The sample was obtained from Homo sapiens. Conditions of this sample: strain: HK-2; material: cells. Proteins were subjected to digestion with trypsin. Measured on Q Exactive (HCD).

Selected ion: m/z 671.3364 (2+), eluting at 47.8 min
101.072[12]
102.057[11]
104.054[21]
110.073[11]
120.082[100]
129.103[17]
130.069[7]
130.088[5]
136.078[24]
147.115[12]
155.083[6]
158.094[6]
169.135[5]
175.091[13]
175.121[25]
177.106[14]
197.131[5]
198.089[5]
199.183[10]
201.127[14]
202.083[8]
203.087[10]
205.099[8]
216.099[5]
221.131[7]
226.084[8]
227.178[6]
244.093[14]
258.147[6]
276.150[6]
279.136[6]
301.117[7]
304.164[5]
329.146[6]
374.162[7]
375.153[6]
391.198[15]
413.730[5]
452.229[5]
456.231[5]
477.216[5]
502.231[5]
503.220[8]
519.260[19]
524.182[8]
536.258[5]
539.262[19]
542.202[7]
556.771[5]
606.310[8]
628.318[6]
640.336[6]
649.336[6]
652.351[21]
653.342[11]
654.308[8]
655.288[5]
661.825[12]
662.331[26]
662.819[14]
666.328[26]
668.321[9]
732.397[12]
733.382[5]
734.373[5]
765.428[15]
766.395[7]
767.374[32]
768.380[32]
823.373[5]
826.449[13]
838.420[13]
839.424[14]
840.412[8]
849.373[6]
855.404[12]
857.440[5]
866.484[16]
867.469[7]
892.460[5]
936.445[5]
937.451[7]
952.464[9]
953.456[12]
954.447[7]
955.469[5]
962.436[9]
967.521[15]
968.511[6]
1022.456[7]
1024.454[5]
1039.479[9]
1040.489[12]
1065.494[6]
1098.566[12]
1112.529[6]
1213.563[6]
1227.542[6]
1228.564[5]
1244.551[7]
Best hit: QDMTTLLSYNR (secure)
PTMs: none
Elemental formula: C56H92N16O20S
Precursor mass error: +14.0 ppm
Explained intensity: 24%
Cleavages seen: 8 of 10
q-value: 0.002
Protein: Aldo-keto reductase family 1 member B1 (AKR1B1, P15121)
Protein positions: 284-294
Organism: Homo sapiens
Neutral mass: 1340.658 Da
Peptide ends: one end was not made by the enzyme
Interpreted peaks: precursor-18^2 = 662.331, y1 = 175.121, imm. Y = 136.078, imm. M = 104.054, y5 = 652.351, y4 = 539.262, y7 = 866.484, y8 = 967.521, y6 = 765.428, b2 = 244.093, precursor-17^2 = 662.819, y9 = 1098.566, a1 = 101.072, b2-18 = 226.084, y1-17 = 158.094, y3 = 452.229, a2 = 216.099